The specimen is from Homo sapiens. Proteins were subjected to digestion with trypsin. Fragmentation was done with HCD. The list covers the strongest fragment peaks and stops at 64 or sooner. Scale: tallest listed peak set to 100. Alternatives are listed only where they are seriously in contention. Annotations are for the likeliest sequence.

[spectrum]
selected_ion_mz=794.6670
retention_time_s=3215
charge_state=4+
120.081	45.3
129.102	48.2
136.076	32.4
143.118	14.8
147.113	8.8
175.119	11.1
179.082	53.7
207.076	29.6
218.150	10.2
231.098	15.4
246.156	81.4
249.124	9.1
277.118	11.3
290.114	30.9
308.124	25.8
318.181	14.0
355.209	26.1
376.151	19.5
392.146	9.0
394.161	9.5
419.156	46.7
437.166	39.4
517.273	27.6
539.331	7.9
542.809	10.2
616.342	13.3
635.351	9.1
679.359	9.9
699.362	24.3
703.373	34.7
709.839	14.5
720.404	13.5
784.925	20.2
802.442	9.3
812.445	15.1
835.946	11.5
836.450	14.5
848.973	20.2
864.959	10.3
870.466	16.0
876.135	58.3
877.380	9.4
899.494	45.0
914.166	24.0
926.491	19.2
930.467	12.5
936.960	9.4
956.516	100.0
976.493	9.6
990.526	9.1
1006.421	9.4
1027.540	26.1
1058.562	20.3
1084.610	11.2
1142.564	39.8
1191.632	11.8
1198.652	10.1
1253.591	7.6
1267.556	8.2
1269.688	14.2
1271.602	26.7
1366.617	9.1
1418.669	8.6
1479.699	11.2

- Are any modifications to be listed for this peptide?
  The answer is yes: carbamylation on the N-terminus.

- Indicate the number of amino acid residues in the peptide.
  Number of residues: 29.

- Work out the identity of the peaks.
  175.119 -> y1 | 246.156 -> y2 | 517.273 -> y5 | 616.342 -> y6 | 703.373 -> y7 | 802.442 -> y8 | 899.494 -> y9 | 956.516 -> y10 | 1084.610 -> y11 | 542.809 -> y11++ | 1198.652 -> y12 | 1269.688 -> y13 | 635.351 -> y13++ | 720.404 -> y15++ | 784.925 -> y16++ | 848.973 -> y17++ | 876.135 -> y25+++ | 990.526 -> y28+++ | 207.076 -> b1 | 308.124 -> b2 | 437.166 -> b3 | 1267.556 -> b10 | 1366.617 -> b11 | 1479.699 -> b12 | 290.114 -> b2-H2O | 419.156 -> b3-H2O | 179.082 -> a1 | 231.098 -> internal TE | 136.076 -> imm(Y)

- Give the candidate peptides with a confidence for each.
  * [+43.0058]-YTELPYGREDVLKEAVANKGPVSVGVDAR 0.99